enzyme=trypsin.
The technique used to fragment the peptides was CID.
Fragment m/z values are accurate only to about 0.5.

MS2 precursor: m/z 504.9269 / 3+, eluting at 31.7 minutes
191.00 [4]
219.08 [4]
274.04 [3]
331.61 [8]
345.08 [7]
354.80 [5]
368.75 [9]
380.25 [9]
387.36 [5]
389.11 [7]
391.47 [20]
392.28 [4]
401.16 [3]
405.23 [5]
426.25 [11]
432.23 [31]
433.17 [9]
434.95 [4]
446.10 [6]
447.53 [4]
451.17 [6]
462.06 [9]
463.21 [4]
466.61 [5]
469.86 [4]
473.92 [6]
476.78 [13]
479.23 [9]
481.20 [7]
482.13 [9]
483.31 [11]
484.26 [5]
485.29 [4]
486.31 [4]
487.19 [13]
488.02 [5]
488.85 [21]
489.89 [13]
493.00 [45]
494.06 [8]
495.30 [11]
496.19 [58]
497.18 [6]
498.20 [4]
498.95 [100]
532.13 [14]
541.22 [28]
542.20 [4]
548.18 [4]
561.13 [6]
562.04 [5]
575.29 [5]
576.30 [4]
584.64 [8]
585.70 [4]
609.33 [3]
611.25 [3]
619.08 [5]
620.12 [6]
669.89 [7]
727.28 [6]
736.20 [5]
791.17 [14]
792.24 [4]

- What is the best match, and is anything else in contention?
  AEHITAIDTESAVR
Posterior probability: 99%

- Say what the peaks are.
  274.04: y2, 331.61: y6(2+), 345.08: y3, 368.75: b7(2+), 380.25: y7-H2O(2+), 426.25: b8(2+), 432.23: y4, 433.17: y4 13C, 451.17: b4, 476.78: b9(2+), 498.95: precursor-H2O(3+), 532.13: y10(2+) or b10-H2O(2+), 541.22: b10(2+)

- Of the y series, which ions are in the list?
  y2, y3, y4 and y6.